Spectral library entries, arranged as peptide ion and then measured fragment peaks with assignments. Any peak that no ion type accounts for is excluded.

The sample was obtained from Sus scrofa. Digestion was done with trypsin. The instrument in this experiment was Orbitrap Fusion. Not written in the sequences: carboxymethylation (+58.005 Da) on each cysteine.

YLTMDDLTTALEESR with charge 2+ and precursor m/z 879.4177
249.160(67) = a2
277.156(35) = b2
378.203(56) = b3
704.354(40) = y6
805.411(55) = y7
906.453(82) = y8
1019.544(48) = y9
1134.571(60) = y10
1249.602(100) = y11
1380.645(46) = y12
1481.697(55) = y13
Probability correct: 99%

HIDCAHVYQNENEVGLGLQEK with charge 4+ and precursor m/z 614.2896
223.155(6) = a2
226.083(8) = internal NE-H2O
228.134(4) = internal GLG
244.093(9) = internal NE
251.151(8) = b2
276.155(3) = y2
368.148(8) = b6^2
386.204(4) = y3-H2O
404.215(8) = y3
417.682(6) = b7^2
456.861(3) = b11^3
487.182(3) = internal NENE
499.215(12) = b8^2
517.301(3) = y4
537.890(18) = b13^3
563.245(18) = b9^2
574.320(45) = y5
598.226(4) = b5
611.752(4) = b10-NH3^2
620.266(24) = b10^2
676.280(3) = b11-NH3^2
684.787(31) = b11^2
687.403(11) = y6
733.300(9) = b12-NH3^2
735.294(6) = b6
741.808(33) = b12^2
744.426(100) = y7
797.323(4) = b13-H2O^2
797.818(11) = b13-NH3^2
806.331(54) = b13^2
834.357(17) = b7
843.493(26) = y8
875.863(5) = b15-NH3^2
884.370(9) = b15^2
972.536(5) = y9
997.416(9) = b8
1125.470(4) = b9
Probability correct: 99%